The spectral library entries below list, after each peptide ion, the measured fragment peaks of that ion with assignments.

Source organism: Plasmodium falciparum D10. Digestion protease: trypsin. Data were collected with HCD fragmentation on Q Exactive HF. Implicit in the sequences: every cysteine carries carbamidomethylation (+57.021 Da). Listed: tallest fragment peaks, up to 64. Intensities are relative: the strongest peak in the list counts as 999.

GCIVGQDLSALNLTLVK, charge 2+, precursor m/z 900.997
1471.853/69
1470.824/90
1371.789/235 y13
1354.755/41 y13-NH3
1314.765/35 y12
1187.696/89
1186.708/128 y11
1108.580/37
1071.683/118 y10
958.592/165 y9
883.295/57
872.568/33
871.553/73 y8
861.413/47
801.539/35
800.521/71 y7
687.432/110 y6
573.394/71 y5
460.311/110 y4
430.210/35 b4
424.251/52
402.215/50 a4
400.181/49 internal VGQD
386.202/43 internal SALN
369.175/39
359.264/75 y3
347.126/74
331.142/536 b3
329.181/36 internal NLT
326.209/35
311.170/47 internal NLT-H2O
303.150/56 a3
301.111/69 internal GQD
285.156/35 internal VGQ
275.079/41
274.121/33 internal CI
253.084/55
246.181/70 y2
246.126/49 internal CI-CO
240.134/385
233.127/44
229.154/34 y2-NH3
220.416/94
220.389/304
218.059/999 b2
218.035/52
215.138/47 internal LT
213.159/46 internal IV
213.089/56
212.139/33
201.124/35 internal LS
201.033/110
190.064/91 a2
186.087/74 internal GQ
185.164/126 internal IV-CO
183.065/36
159.091/38
147.112/105 y1
147.076/47
137.059/59
136.076/161
133.085/37
130.086/55 y1-NH3
129.102/93 y1-H2O
Chance of being right: 99%